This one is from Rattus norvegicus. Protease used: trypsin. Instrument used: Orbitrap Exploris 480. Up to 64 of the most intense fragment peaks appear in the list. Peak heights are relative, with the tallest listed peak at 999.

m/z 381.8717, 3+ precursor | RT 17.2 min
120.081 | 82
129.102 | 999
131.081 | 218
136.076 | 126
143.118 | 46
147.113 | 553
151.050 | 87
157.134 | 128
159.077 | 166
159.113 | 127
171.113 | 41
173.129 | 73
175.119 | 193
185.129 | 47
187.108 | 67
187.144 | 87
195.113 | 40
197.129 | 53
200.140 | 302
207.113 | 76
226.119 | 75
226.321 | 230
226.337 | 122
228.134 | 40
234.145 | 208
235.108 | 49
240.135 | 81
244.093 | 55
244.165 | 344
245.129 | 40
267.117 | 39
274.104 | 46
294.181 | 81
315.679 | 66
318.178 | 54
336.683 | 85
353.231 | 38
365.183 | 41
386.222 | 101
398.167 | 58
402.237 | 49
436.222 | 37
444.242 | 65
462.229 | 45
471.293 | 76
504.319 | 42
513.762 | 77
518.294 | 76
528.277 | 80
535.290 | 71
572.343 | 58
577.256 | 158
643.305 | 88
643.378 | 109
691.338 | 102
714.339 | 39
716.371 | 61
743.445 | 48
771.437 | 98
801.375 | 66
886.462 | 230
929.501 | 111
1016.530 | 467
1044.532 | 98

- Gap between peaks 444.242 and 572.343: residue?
  A gap of 128.101 fits lysine (K), residue mass 128.095.

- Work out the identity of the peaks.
  129.102	y1-H2O
147.113	y1
159.113	a2
187.108	b2
240.135	b3-H2O
244.093	ADG internal
244.165	y2
274.104	SAD internal
386.222	y8++
444.242	y4
513.762	y11-H2O++
572.343	y5
643.378	y6
771.437	y8
886.462	y9
1044.532	y11

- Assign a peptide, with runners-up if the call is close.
  1) VSADGAAKAEPK | near certain

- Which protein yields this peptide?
  High mobility group nucleosomal binding domain 1, isoform CRA_c (Hmgn1, A6KPS4), residues 6 to 17.

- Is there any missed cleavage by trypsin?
  1 missed: after K8.

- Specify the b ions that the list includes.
  b2.